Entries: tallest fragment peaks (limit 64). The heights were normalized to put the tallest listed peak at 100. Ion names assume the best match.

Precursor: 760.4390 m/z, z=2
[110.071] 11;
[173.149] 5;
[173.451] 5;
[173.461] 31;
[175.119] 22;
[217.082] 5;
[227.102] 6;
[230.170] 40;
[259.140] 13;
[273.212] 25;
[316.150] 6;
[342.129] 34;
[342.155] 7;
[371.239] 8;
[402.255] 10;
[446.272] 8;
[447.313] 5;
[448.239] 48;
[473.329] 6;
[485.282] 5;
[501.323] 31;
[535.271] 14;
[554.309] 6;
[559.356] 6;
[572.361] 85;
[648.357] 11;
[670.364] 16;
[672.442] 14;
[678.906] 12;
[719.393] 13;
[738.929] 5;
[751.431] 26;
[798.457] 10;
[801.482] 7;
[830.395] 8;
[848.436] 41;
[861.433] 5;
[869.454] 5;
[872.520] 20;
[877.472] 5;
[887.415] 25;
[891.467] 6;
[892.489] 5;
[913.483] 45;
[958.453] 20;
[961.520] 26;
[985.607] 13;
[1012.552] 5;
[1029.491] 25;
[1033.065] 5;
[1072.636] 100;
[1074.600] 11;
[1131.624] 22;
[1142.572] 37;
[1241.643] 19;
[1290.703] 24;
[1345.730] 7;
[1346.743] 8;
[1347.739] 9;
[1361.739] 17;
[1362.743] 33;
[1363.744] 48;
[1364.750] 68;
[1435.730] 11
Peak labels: 175.119 y1 | 230.170 intact tag | 259.140 y2-NH3 | 371.239 y3-H2O | 446.272 y4 | 448.239 b1 | 535.271 b2 | 559.356 y5 | 648.357 b3 | 672.442 y6 | 719.393 b4 | 751.431 precursor-H2O²⁺ | 801.482 y7 | 848.436 b5 | 872.520 y8 | 961.520 b6 | 985.607 y9 | 1072.636 y10 | 1074.600 b7 | 1131.624 b8
Rank 1: [TMT6plex]-W[Dioxidation]SLAEIIGITR
Posterior probability: 90%
Modified residues: a TMT 6/10/11-plex tag on the N-terminus and dioxidation on W1
Formula: C66[13C]4H115N16[15N]O20
Error: +1.7 ppm
Explained intensity: 38%
Bonds covered: 9 of 10
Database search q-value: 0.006

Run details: The analysed material came from Homo sapiens. Sample details: material: sperm from semen; clinical group: normal. The proteins had been digested by trypsin. Acquisition details: instrument Orbitrap Fusion, fragmentation HCD.